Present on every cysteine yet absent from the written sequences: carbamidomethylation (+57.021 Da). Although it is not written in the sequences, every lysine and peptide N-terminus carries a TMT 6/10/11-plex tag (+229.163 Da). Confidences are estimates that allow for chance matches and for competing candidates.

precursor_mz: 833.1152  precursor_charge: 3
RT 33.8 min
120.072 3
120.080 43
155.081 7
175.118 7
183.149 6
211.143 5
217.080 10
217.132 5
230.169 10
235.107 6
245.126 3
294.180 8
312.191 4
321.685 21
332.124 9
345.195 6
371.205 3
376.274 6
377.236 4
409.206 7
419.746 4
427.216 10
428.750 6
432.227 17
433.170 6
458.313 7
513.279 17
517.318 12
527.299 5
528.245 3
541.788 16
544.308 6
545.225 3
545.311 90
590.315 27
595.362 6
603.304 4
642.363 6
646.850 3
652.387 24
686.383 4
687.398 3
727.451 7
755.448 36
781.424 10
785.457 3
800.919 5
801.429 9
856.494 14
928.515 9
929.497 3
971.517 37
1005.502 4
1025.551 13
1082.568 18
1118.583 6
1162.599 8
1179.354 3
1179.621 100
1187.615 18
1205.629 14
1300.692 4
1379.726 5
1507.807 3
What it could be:
1. DSIPITDFSLPGPFEGHGLLR, probability 99%
PTMs: only the fixed ones
Precursor error: +0.9 ppm
Intensity explained: 83%
Bonds covered: 17 of 20
From protein: Proteasome maturation protein (POMP, A0A8V0XLI3)
Residues: 28-48
Observed mass: 2496.324 Da
Order taken from the database: P13-F14, G18-L20
Annotated peaks: 120.080 imm. F, 155.081 internal PG, 175.118 y1, 183.149 internal IP-CO, 211.143 internal IP, 217.080 internal TD, 217.132 internal PF-CO, 230.169 whole tag, 235.107 internal FS, 245.126 internal PF, 294.180 internal PIT-H2O, 312.191 internal PIT, 345.195 b1, 427.216 internal PITD, 432.227 b2, 458.313 y4, 513.279 y9^2, 517.318 a3, 527.299 b3-H2O, 528.245 internal PGPFE, 541.788 y10^2, 545.311 b3, 590.315 y11^2, 595.362 y5, 642.363 b4, 646.850 y12^2, 652.387 y6, 727.451 a5, 755.448 b5, 781.424 y7, 856.494 b6, 971.517 b7, 1025.551 y9, 1082.568 y10, 1118.583 b8, 1162.599 y11-NH3, 1179.621 y11, 1187.615 b9-H2O, 1205.629 b9, 1300.692 b10-H2O, 1379.726 y13

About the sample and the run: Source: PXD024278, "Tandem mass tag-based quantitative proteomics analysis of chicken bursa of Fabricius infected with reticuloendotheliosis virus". Source species: Gallus gallus. Bursa ground in liquid nitrogen, TCA/acetone precipitation, SDS lysis, trypsin digestion, TMT labelling and pooling, high-pH reversed-phase fractionation into 6 fractions; nanoLC (EASY-nLC 1000) Q Exactive Plus DDA. Experimental condition: strain: specific-pathogen-free chicken; material: bursa of Fabricius; fraction: 5. The digest was prepared with trypsin. Fragmentation: HCD; instrument: Q Exactive Plus.